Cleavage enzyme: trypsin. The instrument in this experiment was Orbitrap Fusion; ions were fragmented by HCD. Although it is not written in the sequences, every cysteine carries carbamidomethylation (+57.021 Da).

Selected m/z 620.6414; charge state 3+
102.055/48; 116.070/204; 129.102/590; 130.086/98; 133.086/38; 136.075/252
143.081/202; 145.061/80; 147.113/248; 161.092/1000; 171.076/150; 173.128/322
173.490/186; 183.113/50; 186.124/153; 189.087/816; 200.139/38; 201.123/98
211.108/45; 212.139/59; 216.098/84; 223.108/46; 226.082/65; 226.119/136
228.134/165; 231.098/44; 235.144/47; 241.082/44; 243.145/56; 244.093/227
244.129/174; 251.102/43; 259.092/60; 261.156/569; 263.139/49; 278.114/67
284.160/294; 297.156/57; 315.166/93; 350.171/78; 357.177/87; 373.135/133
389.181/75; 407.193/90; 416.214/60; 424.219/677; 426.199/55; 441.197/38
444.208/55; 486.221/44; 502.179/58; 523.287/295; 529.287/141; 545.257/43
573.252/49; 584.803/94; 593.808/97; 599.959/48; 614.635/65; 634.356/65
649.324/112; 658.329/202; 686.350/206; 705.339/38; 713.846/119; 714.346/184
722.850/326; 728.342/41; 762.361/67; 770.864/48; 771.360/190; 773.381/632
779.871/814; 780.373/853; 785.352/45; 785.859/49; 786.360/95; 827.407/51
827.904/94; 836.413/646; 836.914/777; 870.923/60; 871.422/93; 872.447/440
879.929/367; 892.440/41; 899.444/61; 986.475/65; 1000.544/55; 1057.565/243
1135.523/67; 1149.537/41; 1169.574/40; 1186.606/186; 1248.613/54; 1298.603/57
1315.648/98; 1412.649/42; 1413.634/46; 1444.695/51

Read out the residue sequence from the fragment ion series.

Converting the precursor at m/z 620.6414 (3+) to neutral mass gives 1858.902 Da.

Starting from water plus a proton (19.018), the y series reads from the C-terminus:
y1 147.113: +128.095 = K
y2 261.156: +114.043 = N
y3 424.219: +163.063 = Y
y4 523.287: +99.068 = V
y5 686.350: +163.063 = Y
y6 773.381: +87.031 = S
y7 872.447: +99.066 = V
y8 1000.544: +128.097 = K
y9 1057.565: +57.021 = G
y10 1186.606: +129.041 = E
y11 1315.648: +129.042 = E
y12 1444.695: +129.047 = E
Step from the final y ion to the whole peptide (MH+): 415.21 = residues left unassigned

b ions in order from the N-terminus, measured from a proton (1.007):
b2 189.087: +188.080 = possibly G + M, or S + T
b4 416.214: +227.127 = possibly A + R, or L/I + N, or Q + V
b5 545.257: +129.043 = E

Putting the steps together: {188.080}{227.127}EEEGKVSYVYNK. This is not a full sequence.

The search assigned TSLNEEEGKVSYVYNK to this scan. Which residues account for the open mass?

188.080: TS, 188.080 by calculation
227.127: LN, 227.127 by calculation
Its calculated mass is 1858.895 Da, and the precursor gives 1858.902.

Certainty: confident
What each peak is:
102.06  imm. E
129.10  y1-H2O
130.09  y1-NH3
136.08  imm. Y
147.11  y1
161.09  a2
171.08  b2-H2O
173.13  int. SL-CO
183.11  int. SL-H2O
186.12  int. GK
189.09  b2
200.14  int. LN-CO
201.12  int. SL
216.10  int. NE-CO
223.11  int. SY-CO
226.08  int. NE-H2O
228.13  int. LN
231.10  int. EE-CO
235.14  int. YV-CO
241.08  int. EE-H2O
243.15  y2-H2O
244.09  int. NE
244.13  y2-NH3
251.10  int. SY
259.09  int. EE
261.16  y2
263.14  int. YV
278.11  int. YN
284.16  b3-H2O
297.16  int. SLN-H2O
315.17  int. SLN
350.17  int. VSY
357.18  int. LNE
373.14  int. NEE
407.19  y3-NH3
416.21  b4
424.22  y3
426.20  int. YVY
444.21  int. SLNE
486.22  b9-NH3(2+)
502.18  int. NEEE
523.29  y4
529.29  y9(2+)
545.26  b5
584.80  y10-H2O(2+)
593.81  y10(2+)
614.64  parent-H2O(3+)
649.32  y11-H2O(2+)
658.33  y11(2+)
686.35  y5
713.85  y12-H2O(2+)
714.35  y12-H2O(2+)+i
722.85  y12(2+)
770.86  y13-H2O(2+)
771.36  y13-NH3(2+)
773.38  y6
779.87  y13(2+)
780.37  y13(2+)+i
827.41  y14-H2O(2+)
827.90  y14-NH3(2+)
836.41  y14(2+)
836.91  y14(2+)+i
870.92  y15-H2O(2+)
871.42  y15-NH3(2+)
872.45  y7
879.93  y15(2+)
1000.54  y8
1057.57  y9
1169.57  y10-NH3
1186.61  y10
1315.65  y11
1444.70  y12